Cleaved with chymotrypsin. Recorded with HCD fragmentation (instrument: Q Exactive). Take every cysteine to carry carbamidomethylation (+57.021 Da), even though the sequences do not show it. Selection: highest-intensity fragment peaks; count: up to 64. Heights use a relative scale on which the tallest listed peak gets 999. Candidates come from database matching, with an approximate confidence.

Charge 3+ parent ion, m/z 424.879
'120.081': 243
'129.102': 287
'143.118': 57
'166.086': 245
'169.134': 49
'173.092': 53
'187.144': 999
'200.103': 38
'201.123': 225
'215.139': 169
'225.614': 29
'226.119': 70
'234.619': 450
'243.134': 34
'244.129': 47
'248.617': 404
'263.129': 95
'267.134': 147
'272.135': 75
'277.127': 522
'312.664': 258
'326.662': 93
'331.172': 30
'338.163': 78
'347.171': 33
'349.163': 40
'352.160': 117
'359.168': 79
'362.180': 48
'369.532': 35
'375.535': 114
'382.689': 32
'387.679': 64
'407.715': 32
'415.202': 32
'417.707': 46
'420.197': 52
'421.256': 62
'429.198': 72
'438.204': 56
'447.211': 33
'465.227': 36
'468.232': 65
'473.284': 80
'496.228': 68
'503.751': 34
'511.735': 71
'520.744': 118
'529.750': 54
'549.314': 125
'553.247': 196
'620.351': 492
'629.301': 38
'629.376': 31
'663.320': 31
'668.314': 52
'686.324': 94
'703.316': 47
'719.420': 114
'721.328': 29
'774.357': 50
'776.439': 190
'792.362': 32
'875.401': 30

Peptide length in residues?
The peptide is 12 residues long.

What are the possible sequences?
1) TLEDKGPGHATF (prob. 0.99)

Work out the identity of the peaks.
[(187.144, "a2"), (166.086, "y1"), (120.081, "imm. F"), (215.139, "b2"), (267.134, "y2"), (520.744, "y10-H2O++"), (686.324, "y7"), (468.232, "b9++"), (529.750, "y10++"), (668.314, "y7-H2O"), (349.163, "int(GPGH)"), (629.301, "y6"), (465.227, "y9++"), (503.751, "b10++"), (407.715, "y8++")]

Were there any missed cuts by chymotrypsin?
After L2; 1 in total.

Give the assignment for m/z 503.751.
The peak at m/z 503.751 is assigned to b10++, which represents the first 10 residues (TLEDKGPGHA), charge 2+.

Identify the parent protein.
Protein PRRC2B (PRRC2B, Q5JSZ5), residues 1002 to 1013.

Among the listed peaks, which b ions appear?
b2, b9 and b10.